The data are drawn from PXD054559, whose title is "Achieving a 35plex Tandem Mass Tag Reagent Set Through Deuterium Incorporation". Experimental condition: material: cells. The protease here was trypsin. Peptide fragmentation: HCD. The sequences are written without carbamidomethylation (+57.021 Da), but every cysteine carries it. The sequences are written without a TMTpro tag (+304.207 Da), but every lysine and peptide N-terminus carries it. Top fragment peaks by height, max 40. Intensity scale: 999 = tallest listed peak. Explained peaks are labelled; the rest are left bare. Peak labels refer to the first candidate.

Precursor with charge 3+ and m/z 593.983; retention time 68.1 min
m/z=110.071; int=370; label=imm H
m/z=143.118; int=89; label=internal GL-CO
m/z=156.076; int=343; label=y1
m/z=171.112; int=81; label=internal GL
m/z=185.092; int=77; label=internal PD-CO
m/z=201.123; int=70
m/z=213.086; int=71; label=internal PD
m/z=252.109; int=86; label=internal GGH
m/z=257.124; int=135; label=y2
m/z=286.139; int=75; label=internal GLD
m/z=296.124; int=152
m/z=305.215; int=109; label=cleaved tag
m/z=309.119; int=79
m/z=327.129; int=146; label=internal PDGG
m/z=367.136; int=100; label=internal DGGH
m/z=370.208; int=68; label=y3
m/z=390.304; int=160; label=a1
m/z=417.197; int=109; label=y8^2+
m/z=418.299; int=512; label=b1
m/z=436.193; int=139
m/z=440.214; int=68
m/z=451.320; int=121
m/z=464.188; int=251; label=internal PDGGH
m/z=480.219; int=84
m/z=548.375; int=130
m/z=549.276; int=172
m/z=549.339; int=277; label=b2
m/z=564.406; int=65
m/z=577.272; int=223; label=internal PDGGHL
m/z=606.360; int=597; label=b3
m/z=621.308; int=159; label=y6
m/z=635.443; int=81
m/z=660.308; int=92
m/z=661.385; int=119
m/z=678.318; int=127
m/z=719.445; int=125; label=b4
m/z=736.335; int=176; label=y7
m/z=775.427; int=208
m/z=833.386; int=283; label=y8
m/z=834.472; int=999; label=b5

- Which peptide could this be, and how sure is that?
  IMGLDLPDGGHLTH, very strong, 99%

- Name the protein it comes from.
  Serine hydroxymethyltransferase, cytosolic (SHMT1, P34896), residues 138 to 151; it is shared, with other genes numbering 1.

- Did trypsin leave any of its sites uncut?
  None.